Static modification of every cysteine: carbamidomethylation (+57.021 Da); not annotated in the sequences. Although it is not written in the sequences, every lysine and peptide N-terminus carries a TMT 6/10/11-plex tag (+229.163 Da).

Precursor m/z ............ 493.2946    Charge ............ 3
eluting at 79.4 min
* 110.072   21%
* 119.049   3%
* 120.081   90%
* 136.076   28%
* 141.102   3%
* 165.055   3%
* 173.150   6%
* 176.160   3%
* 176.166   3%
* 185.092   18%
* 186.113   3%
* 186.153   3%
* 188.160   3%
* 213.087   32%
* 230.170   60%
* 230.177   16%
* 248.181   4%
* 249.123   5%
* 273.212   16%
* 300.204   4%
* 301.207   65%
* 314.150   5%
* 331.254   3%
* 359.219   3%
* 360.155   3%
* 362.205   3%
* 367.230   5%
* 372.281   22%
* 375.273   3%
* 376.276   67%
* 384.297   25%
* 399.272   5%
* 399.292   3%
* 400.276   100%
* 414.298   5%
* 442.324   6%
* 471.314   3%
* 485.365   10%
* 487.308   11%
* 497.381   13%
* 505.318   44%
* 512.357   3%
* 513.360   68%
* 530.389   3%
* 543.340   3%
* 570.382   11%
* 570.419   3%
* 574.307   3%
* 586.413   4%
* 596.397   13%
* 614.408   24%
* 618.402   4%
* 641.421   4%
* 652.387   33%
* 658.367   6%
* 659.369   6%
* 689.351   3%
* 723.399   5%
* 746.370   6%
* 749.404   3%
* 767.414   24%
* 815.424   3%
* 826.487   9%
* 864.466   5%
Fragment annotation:
376.28 → y1 +K
505.32 → y2 +E
652.39 → y3 +F
767.41 → y4 +D
864.47 → y5 +P
301.21 → b1 +A
400.28 → b2 +V
513.36 → b3 +I
614.41 → b4 +T
826.49 → b6 +PD
487.31 → y2-H2O
749.40 → y4-H2O
596.40 → b4-H2O
273.21 → a1
372.28 → a2
485.37 → a3
586.41 → a4
185.09 → int PD-CO
213.09 → int PD
360.16 → int PDF
120.08 → imm F
230.17 → tag ion
Sequences that fit:
- AVITPDFEK, 0.99
Chemical formula: C63[13C]8H114N12[15N]2O19 | Monoisotopic mass: 1476.8594 Da | Share of listed intensity explained: 74% | Cleavages seen: 8 of 8 | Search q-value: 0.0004 | Protein's organism: Homo sapiens | Order not shown by the fragments: none

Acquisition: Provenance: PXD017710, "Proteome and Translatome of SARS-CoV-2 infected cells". Sample organism: Homo sapiens. Sample conditions: run type: fraction series; material: cells; fraction: 4. The peptides result from digestion with trypsin. The instrument was Q Exactive HF, and the fragmentation method was HCD.